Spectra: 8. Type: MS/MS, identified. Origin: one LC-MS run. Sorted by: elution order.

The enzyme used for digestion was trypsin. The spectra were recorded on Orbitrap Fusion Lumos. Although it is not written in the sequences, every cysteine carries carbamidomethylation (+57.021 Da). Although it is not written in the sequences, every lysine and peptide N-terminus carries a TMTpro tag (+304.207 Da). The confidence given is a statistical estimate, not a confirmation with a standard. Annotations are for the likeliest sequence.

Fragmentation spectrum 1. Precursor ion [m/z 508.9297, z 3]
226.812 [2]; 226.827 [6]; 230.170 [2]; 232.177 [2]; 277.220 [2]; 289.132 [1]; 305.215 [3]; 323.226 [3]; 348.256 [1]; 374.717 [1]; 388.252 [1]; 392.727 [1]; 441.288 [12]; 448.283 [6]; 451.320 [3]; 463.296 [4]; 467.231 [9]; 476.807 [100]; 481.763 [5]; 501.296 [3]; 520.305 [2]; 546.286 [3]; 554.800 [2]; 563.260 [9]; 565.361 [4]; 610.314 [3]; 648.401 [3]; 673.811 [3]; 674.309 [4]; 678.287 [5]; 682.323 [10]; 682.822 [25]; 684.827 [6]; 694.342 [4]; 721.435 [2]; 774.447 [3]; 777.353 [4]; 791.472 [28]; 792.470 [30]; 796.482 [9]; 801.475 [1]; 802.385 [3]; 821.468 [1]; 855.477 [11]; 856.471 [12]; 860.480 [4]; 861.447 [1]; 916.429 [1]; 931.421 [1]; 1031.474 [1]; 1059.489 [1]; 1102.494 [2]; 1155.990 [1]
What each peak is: 563.260 y(4), 678.287 y(5), 777.353 y(6), 467.231 y(7)²⁺, 374.717 b(4)²⁺, 481.763 b(6)²⁺, 546.286 b(7)²⁺, 610.314 b(8)²⁺, 289.132 y(2)-NH3, 916.429 y(7)-NH3, 1102.494 y(9)-NH3, 305.215 tag ion
Sequence: TADRVDEQMR, probability 90%

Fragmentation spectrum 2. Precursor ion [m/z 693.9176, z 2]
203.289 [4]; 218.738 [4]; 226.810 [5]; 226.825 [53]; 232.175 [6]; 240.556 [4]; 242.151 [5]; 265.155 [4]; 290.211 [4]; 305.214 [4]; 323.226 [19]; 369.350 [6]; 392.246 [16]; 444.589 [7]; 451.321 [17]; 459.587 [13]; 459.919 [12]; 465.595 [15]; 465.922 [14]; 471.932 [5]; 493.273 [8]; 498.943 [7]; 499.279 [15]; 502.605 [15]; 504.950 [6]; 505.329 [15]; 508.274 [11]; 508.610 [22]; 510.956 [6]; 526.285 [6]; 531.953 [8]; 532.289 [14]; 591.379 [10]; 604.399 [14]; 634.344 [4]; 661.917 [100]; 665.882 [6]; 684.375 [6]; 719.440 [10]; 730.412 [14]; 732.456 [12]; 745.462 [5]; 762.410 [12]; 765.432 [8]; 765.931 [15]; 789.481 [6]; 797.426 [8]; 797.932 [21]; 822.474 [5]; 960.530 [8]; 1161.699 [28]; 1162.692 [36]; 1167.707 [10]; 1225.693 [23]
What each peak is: 451.321 y(1), 392.246 b(1), 505.329 b(2), 604.399 b(3), 732.456 b(4), 789.481 b(5), 591.379 y(3)-CH4SO, 719.440 y(4)-CH4SO, 661.917 prec-CH4SO²⁺, 305.214 tag ion
Sequence: SLVQGM(ox)K, probability 90%

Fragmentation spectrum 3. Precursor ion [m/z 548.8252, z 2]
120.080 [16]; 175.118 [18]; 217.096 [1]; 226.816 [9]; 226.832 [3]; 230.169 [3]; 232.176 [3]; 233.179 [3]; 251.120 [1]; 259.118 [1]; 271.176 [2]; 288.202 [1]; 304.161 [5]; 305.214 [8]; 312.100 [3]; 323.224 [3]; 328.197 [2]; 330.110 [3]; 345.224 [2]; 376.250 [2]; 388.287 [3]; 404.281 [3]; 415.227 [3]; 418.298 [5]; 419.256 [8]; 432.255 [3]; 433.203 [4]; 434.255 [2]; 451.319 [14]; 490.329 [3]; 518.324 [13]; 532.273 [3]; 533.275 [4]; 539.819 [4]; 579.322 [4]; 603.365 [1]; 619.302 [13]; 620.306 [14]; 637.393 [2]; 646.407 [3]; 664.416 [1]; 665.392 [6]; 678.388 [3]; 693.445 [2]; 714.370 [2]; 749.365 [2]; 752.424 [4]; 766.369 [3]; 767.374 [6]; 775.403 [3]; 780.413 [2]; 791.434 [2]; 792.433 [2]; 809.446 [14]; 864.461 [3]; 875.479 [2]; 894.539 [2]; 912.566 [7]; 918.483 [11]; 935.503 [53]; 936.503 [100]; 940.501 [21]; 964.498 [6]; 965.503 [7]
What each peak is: 175.118 y(1), 288.202 y(2), 345.224 y(3), 432.255 y(4), 579.322 y(5), 678.388 y(6), 419.256 b(1), 518.324 b(2), 665.392 b(3), 752.424 b(4), 809.446 b(5), 271.176 y(2)-NH3, 328.197 y(3)-NH3, 415.227 y(4)-NH3, 791.434 b(5)-H2O, 490.329 a(2), 637.393 a(3), 539.819 prec-H2O²⁺, 120.080 immonium F, 305.214 tag ion
Sequence: NVFSGIR, probability 99%

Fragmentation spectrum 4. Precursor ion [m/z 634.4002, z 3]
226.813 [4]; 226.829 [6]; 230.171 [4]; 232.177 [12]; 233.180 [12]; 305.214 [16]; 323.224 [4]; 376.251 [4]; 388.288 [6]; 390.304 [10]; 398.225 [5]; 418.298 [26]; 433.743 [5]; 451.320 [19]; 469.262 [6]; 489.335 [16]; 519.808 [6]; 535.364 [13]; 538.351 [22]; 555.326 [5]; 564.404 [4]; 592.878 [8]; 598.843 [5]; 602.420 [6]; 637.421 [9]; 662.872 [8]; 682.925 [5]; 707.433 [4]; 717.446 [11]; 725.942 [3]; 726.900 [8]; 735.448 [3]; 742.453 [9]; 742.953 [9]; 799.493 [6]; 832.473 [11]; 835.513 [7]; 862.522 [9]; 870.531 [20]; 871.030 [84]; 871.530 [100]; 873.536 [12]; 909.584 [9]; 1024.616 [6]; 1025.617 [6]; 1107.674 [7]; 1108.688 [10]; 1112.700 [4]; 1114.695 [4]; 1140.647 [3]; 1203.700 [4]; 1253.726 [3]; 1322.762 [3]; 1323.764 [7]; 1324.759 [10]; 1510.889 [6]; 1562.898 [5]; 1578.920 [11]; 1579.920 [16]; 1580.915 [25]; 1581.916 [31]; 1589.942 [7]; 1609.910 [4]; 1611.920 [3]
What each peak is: 451.320 y(1), 538.351 y(2), 637.421 y(3), 535.364 y(4)²⁺, 592.878 y(5)²⁺, 742.453 y(8)²⁺, 418.298 b(1), 489.335 b(2), 602.420 b(3), 717.446 b(4), 832.473 b(5), 725.942 b(8)²⁺, 390.304 a(1), 305.214 tag ion, 742.953 y(8)²⁺ isotope
Sequence: IAIDDKVSK, probability 99%

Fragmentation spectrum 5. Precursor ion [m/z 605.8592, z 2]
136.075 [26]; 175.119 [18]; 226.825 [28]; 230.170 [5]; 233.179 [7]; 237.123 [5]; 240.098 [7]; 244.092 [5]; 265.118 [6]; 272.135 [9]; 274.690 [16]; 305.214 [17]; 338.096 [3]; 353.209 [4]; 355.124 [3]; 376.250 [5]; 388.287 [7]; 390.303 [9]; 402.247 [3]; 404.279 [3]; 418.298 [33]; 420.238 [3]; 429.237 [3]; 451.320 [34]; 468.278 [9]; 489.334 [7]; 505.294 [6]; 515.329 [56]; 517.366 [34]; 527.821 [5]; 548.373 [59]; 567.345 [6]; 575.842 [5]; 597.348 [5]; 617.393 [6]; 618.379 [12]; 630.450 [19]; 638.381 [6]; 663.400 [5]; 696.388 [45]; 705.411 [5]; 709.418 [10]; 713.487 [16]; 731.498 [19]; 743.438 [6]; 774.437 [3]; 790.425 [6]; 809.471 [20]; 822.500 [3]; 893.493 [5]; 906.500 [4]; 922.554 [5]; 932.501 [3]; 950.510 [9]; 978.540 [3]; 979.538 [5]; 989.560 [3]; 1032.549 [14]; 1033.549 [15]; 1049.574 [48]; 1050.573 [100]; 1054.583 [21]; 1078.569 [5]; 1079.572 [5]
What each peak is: 175.119 y(1), 402.247 y(3), 515.329 y(4), 743.438 y(6), 468.278 b(1), 696.388 b(3), 809.471 b(4), 922.554 b(5), 272.135 y(2)-NH3, 597.348 prec-NH3²⁺, 136.075 immonium Y, 305.214 tag ion
Sequence: YLDIINR, probability 95%

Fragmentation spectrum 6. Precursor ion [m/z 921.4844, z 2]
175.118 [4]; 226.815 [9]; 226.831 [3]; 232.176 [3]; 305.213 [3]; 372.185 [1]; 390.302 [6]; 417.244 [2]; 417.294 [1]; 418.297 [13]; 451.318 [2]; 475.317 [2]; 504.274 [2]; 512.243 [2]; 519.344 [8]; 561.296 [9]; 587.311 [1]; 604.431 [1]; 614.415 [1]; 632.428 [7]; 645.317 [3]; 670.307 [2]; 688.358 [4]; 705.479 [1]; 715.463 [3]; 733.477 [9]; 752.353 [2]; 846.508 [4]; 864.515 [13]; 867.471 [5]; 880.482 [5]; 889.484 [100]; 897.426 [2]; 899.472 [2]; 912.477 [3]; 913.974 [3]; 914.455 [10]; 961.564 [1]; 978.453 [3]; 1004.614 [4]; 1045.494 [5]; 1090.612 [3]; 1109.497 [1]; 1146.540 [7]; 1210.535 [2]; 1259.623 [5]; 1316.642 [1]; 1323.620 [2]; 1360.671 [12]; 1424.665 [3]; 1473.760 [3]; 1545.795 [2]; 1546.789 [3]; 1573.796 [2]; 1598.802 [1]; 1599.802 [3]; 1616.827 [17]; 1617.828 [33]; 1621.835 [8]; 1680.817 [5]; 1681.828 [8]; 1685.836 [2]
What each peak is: 175.118 y(1), 417.244 y(3), 504.274 y(4), 752.353 y(6), 978.453 y(8), 1109.497 y(9), 1210.535 y(10), 1323.620 y(11), 1424.665 y(12), 418.297 b(1), 519.344 b(2), 632.428 b(3), 733.477 b(4), 864.515 b(5), 961.564 b(6), 1090.612 b(7), 587.311 y(5)-CH4SO, 688.358 y(6)-CH4SO, 914.455 y(8)-CH4SO, 1045.494 y(9)-CH4SO, 1146.540 y(10)-CH4SO, 1259.623 y(11)-CH4SO, 1360.671 y(12)-CH4SO, 614.415 b(3)-H2O, 715.463 b(4)-H2O, 846.508 b(5)-H2O, 390.302 a(1), 604.431 a(3), 705.479 a(4), 889.484 prec-CH4SO²⁺, 912.477 prec-H2O²⁺, 305.213 tag ion
Sequence: LTLTMPETM(ox)SIER, probability 99%

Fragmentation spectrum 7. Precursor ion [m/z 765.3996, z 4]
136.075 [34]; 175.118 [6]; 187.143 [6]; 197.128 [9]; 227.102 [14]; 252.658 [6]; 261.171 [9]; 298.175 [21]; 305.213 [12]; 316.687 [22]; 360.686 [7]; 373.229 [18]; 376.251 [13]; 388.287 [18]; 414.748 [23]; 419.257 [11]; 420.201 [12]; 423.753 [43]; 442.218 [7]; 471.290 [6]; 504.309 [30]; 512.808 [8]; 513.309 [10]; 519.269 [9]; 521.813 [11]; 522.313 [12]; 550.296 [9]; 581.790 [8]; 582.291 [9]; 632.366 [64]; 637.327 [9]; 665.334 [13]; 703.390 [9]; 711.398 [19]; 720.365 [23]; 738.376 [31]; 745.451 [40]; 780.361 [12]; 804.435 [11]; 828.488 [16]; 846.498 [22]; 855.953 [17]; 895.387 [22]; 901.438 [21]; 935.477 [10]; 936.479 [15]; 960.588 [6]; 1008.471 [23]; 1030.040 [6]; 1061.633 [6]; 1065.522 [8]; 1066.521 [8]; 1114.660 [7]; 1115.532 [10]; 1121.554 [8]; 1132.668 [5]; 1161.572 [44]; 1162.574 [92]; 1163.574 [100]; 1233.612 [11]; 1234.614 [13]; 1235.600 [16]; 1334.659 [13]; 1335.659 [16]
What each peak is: 175.118 y(1), 665.334 y(5), 780.361 y(6), 895.387 y(7), 1008.471 y(8), 1121.554 y(9), 1235.600 y(10), 1030.040 y(14)²⁺, 419.257 b(1), 550.296 b(2), 637.327 b(3), 738.376 b(4), 901.438 b(5), 1115.532 b(7), 855.953 b(9)²⁺, 720.365 b(4)-H2O, 711.398 internal DYK, 136.075 immonium Y, 305.213 tag ion
Sequence: NMSTYVDYKINLLDDNQFTR, probability 99%
Likely also present: AQQLTLTAPEMTALVGGMR/3 at m/z 764.75, with 420.201 y(4), 504.309 b(2), 519.269 y(5), 632.366 b(3), 703.390 y(7), 745.451 b(4), 804.435 y(8), 846.498 b(5), 935.477 y(9), 1161.572 y(11)

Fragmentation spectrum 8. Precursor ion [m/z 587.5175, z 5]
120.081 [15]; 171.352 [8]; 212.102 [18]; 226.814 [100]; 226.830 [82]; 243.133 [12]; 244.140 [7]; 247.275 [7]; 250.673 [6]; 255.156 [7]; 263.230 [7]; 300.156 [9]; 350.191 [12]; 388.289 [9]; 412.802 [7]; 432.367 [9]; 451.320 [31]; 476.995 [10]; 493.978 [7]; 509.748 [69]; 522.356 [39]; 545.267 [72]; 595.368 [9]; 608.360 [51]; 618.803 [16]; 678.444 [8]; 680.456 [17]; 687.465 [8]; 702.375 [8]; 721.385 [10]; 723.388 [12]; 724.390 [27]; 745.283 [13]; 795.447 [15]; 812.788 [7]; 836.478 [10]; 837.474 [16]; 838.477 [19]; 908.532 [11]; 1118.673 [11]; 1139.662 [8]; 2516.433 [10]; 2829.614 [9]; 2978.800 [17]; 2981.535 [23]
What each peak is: 595.368 y(5), 795.447 y(7), 908.532 y(8), 1118.673 y(10), 608.360 y(11)²⁺, 350.191 b(4)²⁺, 509.748 b(7)²⁺, 545.267 b(8)²⁺, 618.803 b(9)²⁺, 120.081 immonium F
Sequence: AHADGFDAFASPNLPPLLEAGIHIR, probability 90%